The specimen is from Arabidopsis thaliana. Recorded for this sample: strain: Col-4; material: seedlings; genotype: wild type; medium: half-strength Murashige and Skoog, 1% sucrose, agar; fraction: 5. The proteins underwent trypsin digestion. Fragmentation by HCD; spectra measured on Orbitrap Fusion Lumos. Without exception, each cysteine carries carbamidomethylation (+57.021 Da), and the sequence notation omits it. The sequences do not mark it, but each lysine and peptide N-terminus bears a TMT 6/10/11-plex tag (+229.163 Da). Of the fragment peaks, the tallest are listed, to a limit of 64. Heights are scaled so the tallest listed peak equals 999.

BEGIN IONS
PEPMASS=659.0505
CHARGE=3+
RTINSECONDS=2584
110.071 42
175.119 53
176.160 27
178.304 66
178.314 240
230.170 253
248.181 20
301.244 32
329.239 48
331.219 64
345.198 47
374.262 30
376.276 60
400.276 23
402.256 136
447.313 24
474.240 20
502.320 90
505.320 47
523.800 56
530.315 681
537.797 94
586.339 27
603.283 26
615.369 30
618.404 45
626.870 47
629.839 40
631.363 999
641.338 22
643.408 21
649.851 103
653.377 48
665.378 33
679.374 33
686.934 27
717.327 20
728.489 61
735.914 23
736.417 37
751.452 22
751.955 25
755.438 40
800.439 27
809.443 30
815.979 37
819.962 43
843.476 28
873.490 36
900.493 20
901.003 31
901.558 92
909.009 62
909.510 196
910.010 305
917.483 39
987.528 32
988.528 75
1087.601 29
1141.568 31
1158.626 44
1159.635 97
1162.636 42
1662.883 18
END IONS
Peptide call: DEENKPSVIEK [90%]
Modified residues: only the fixed ones; Chemical formula: C78[13C]12H150N17[15N]3O28; Share of listed intensity explained: 20%; Cleavages seen: 9 of 10; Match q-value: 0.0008; Measured neutral mass: 1974.130 Da; Cleavage: one end was not made by the enzyme; Residues the ladder does not order: P6-S7
Ions assigned: 230.170 [whole tag], 537.797 [b5++], 901.558 [y6], 376.276 [y1], 653.377 [prec-NH3+++], 505.320 [y2], 345.198 [b1], 618.404 [y3], 629.839 [b7++], 815.979 [y10++], 736.417 [b9++ 13C], 679.374 [b8++], 800.439 [b10++], 686.934 [y8++], 603.283 [b3], 751.955 [y9++ 13C], 735.914 [b9++], 751.452 [y9++], 474.240 [b2], 717.327 [b4]